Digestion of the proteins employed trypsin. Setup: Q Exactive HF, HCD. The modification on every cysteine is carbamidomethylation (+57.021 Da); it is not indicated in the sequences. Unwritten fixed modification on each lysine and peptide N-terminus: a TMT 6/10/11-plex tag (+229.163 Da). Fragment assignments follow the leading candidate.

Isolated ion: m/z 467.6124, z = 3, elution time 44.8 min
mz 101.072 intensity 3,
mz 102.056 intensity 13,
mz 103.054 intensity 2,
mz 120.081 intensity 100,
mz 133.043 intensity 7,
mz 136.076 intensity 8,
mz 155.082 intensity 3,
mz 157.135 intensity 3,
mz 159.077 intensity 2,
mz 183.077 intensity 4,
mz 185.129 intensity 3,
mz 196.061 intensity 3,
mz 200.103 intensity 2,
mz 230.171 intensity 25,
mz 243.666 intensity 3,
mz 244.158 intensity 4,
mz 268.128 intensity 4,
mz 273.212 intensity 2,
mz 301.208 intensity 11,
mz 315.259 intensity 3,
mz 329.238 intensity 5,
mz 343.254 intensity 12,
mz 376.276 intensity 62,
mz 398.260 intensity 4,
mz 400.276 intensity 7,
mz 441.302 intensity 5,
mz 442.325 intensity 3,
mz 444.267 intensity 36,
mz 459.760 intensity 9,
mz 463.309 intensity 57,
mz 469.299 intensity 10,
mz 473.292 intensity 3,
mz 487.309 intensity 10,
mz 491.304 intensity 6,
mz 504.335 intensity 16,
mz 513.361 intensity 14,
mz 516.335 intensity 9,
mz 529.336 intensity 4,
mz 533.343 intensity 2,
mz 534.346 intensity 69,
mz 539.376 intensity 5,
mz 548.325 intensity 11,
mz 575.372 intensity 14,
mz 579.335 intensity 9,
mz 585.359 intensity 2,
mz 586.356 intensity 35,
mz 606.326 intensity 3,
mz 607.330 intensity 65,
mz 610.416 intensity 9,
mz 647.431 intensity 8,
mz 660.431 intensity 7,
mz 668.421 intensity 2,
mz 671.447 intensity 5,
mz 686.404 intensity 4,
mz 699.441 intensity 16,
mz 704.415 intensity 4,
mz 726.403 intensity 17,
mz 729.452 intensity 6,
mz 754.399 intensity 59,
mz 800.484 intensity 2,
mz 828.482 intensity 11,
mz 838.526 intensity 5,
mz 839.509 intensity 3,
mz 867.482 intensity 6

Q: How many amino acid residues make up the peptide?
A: Peptide length = 8 residues.

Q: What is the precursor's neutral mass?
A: In daltons, 1399.815, from (m/z − 1.00728) × 3.

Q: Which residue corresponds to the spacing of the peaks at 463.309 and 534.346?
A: A difference of 71.037 is observed; it matches alanine (A), residue mass 71.037.

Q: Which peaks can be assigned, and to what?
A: 376.276 is y1 +K, 463.309 is y2 +S, 534.346 is y3 +A, 647.431 is y4 +I, 329.238 is b1 +V, 444.267 is b2 +D, 607.330 is b3 +Y, 754.399 is b4 +F, 867.482 is b5 +I, 516.335 is y3-H2O, 579.335 is a3, 726.403 is a4, 157.135 is int(IA-CO), 159.077 is int(AS), 185.129 is int(IA), 120.081 is Imm-F, 136.076 is Imm-Y, 230.171 is tag ion

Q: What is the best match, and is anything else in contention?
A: {"VDYFIASK": "confident"}